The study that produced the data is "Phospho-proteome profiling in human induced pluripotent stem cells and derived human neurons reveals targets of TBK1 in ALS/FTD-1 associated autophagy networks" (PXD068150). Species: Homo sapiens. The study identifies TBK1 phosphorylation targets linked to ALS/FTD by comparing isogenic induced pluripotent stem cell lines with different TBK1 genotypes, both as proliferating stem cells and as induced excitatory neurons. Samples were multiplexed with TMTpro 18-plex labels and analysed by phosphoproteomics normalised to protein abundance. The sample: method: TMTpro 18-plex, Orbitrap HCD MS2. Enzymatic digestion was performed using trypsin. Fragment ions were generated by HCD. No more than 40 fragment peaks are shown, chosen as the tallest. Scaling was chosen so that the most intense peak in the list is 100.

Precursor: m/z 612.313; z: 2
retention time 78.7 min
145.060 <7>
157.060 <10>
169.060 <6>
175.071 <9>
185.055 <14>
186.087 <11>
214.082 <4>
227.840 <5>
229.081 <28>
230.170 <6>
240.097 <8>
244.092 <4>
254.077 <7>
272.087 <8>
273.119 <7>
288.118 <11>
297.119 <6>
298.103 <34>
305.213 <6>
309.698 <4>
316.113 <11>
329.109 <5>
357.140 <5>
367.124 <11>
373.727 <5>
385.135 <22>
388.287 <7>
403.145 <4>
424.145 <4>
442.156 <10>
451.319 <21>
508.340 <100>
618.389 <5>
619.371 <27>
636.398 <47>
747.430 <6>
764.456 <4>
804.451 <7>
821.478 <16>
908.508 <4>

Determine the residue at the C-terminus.
K (lysine).

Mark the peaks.
508.34 y2
636.40 y3
298.10 b3-H2O
229.08 b2
619.37 y3-NH3
385.14 b4-H2O
451.32 y1
821.48 y5
288.12 a3
316.11 b3
186.09 GQ internal
442.16 b5-H2O
157.06 SS-H2O internal
175.07 SS internal
145.06 SG internal
804.45 y5-NH3
273.12 SGQ internal
305.21 tag ion
747.43 y4-NH3
618.39 y3-H2O
764.46 y4
908.51 y6
403.15 b4

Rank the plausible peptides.
[+42.0106]-ADSSGQQGK[+304.2071]
Probability correct: 99%

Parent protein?
Cysteine--tRNA ligase, cytoplasmic (CARS1, P49589), residues 2 to 10.

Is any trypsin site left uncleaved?
None were missed.